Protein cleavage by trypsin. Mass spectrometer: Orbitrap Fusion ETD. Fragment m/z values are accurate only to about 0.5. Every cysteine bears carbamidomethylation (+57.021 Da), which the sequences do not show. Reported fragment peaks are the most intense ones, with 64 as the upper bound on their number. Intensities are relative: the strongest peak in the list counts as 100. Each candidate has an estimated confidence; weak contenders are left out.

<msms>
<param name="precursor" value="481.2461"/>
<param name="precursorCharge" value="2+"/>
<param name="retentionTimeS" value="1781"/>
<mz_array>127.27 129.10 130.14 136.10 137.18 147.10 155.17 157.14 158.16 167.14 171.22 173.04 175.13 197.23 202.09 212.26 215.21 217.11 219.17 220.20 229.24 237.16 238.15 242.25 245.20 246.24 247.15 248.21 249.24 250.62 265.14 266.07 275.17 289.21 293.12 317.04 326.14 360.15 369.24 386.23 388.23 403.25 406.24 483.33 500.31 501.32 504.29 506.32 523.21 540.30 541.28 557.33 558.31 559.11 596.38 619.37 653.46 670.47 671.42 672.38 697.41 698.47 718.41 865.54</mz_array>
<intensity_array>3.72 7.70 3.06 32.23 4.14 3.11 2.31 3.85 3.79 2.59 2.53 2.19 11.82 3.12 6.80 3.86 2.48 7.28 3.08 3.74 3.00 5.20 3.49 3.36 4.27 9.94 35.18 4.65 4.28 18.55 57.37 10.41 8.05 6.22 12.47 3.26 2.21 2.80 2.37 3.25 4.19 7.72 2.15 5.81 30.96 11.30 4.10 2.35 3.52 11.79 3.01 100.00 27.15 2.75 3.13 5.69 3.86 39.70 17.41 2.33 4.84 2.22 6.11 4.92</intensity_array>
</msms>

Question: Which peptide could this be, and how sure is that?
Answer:
- QYLGPNNR | 99%

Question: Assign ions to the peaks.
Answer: 136.10: imm. Y, 157.14: y1-H2O, 175.13: y1, 250.62: y4^2, 275.17: b2-NH3, 289.21: y2, 386.23: y3-NH3, 388.23: b3-NH3, 403.25: y3, 483.33: y4-NH3, 500.31: y4, 501.32: y4 13C, 540.30: y5-NH3, 557.33: y5, 558.31: y5 13C, 653.46: y6-NH3, 670.47: y6, 671.42: y6 13C

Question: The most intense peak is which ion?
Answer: The signal at m/z 557.33 corresponds to y5, namely the last 5 residues (GPNNR), charge 1+.

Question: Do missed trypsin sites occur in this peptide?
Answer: No, none.

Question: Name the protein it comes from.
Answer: chitinase (NU08_0560, A0A444W5N3, Flavobacterium anhuiense), residues 223 to 230 (other genes whose proteins hold it: 2).